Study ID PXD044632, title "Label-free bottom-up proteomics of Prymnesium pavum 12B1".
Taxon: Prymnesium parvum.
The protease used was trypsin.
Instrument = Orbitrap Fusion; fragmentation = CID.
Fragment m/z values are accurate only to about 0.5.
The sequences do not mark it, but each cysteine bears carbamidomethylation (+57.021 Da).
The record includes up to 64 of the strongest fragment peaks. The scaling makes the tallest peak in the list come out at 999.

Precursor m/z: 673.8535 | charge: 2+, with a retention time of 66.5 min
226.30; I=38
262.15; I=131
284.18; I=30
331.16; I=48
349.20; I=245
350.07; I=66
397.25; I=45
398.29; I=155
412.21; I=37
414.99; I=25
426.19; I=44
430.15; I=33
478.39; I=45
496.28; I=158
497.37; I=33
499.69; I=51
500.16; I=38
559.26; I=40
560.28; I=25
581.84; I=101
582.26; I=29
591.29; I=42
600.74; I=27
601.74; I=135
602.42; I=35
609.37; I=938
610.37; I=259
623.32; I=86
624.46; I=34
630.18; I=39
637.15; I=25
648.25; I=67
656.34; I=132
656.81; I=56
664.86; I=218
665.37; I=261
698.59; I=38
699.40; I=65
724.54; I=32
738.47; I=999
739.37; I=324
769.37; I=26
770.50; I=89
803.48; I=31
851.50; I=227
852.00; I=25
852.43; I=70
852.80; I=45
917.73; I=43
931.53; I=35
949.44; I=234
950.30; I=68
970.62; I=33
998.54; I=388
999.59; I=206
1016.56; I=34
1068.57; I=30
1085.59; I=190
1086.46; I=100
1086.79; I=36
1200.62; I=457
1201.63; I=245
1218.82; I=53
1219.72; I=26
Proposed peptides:
1. ALGRPQDLFSDK | 99%
Calculated mass: 1345.6990 Da
Precursor mass error: -4.9 ppm
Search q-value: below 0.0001
Protein: Photosystem I P700 chlorophyll A apoprotein A1 (psaA, Q8MAF8)
Species: Prymnesium parvum
Precursor neutral mass: 1345.692 Da
Fragment ions: [(262.15, "y2"), (349.20, "y3"), (496.28, "y4"), (609.37, "y5"), (949.44, "y8"), (581.84, "y10(2+)"), (398.29, "b4"), (623.32, "b6"), (738.47, "b7"), (851.50, "b8"), (998.54, "b9"), (1085.59, "b10"), (1200.62, "b11"), (331.16, "y3-H2O"), (591.29, "y5-H2O"), (931.53, "y8-H2O"), (1068.57, "b10-NH3"), (970.62, "a9"), (664.86, "precursor-H2O(2+)"), (350.07, "y3 13C"), (497.37, "y4 13C"), (610.37, "y5 13C"), (624.46, "b6 13C"), (739.37, "b7 13C"), (950.30, "y8 13C"), (999.59, "b9 13C"), (1086.46, "b10 13C"), (1201.63, "b11 13C")]